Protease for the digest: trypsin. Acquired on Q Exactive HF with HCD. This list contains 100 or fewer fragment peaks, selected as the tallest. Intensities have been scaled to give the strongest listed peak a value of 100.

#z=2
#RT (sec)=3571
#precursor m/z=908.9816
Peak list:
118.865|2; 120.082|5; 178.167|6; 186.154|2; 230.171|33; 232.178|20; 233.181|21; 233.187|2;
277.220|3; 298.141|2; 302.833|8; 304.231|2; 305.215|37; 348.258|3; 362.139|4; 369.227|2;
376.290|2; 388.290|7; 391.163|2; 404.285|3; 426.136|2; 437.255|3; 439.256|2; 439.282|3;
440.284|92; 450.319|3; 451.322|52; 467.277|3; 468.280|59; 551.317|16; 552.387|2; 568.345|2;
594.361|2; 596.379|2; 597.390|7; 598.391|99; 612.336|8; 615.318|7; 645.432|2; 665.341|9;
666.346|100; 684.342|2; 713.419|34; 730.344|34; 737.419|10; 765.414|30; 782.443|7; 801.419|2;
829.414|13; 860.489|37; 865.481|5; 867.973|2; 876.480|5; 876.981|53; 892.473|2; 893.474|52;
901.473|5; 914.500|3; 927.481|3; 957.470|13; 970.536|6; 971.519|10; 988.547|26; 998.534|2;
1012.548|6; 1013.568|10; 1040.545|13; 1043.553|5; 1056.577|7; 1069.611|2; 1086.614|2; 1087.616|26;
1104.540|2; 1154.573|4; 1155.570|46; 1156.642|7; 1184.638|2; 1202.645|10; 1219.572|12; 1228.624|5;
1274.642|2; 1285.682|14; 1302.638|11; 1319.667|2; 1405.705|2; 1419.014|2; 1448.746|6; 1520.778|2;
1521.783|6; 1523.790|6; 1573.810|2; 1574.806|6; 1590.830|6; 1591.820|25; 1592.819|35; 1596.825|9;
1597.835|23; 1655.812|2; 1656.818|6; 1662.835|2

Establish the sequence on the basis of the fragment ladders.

The precursor's neutral mass is 1815.949 Da, given m/z 908.9816 and charge 2+.

Stepping through the y ions from the C-terminus, beginning from water plus a proton (19.018):
y1 451.322: +432.304 = K(+304.21)
y2 598.391: +147.069 = F
y3 713.419: +115.028 = D
y4 860.489: +147.070 = F
y5 988.547: +128.058 = Q
y6 1087.616: +99.069 = V
y7 1202.645: +115.029 = D
Between the last y ion and the whole peptide (MH+): 614.31 = a gap (could be M(+15.99) + Y, after taking off the terminal +304.21, in either order)

Here is the b series, read from the N-terminus and starting from a proton (1.007):
b1 468.280: +467.273 = Y with the terminal +304.21
b2 615.318: +147.038 = M(+15.99)
b3 730.344: +115.026 = D
b4 829.414: +99.070 = V
b5 957.470: +128.056 = Q
b6 1104.540: +147.070 = F
b7 1219.572: +115.032 = D
The whole peptide (MH+ - H2O) lies 579.37 above the last b ion, matching a gap (could be F + K(+304.21), in either order)

The matched peptide reads [TMTpro]-YM[Oxidation]DVQFDFK[TMTpro] and has a calculated mass of 1815.936 Da.

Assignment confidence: 99%
Peak annotations: 666.346 [b3-CH4SO]; 598.391 [y2]; 440.284 [a1]; 468.280 [b1]; 876.981 [prec-CH4SO++]; 451.322 [y1]; 893.474 [b5-CH4SO]; 1155.570 [b7-CH4SO]; 305.215 [cleaved tag]; 860.489 [y4]; 713.419 [y3]; 730.344 [b3]; 765.414 [b4-CH4SO]; 1087.616 [y6]; 988.547 [y5]; 551.317 [b2-CH4SO]; 1285.682 [y8-CH4SO]; 957.470 [b5]; 1040.545 [b6-CH4SO]; 829.414 [b4]; 1219.572 [b7]; 1302.638 [b8-CH4SO]; 1202.645 [y7]; 971.519 [y5-NH3]; 615.318 [b2]; 970.536 [y5-H2O]; 120.082 [imm F]; 362.139 [internal M[Oxidation]DV]; 391.163 [internal QFD]; 801.419 [a4]; 1104.540 [b6]; 1069.611 [y6-H2O]; 1184.638 [y7-H2O]